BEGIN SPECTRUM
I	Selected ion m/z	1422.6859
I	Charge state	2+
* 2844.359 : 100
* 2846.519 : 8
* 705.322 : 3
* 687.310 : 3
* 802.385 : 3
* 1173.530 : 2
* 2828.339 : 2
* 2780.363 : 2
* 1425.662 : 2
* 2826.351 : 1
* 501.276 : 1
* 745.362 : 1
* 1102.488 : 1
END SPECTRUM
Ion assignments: y4 at 501.28, b7-H2O at 687.31, b7 at 705.32, y6 at 745.36, y10 at 1102.49, y11 at 1173.53, precursor at 2844.36
Peptide call: NM[Oxidation]ITGTAPLDGC[Carbamidomethyl]ILVVAANDGPM[Oxidation]PQTR (about even)

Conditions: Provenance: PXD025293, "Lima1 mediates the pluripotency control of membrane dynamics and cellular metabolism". The sample under study is from Mus musculus. Sample details: treatment: proximity-dependent biotinylation of Lima1 interactors; extract: anti-biotin antibody enrichment of biotinylated peptides. Cleaved with trypsin. These spectra were measured on timsTOF Pro. Fragment peaks have been charge-reduced to 1+ wherever their charge could be determined.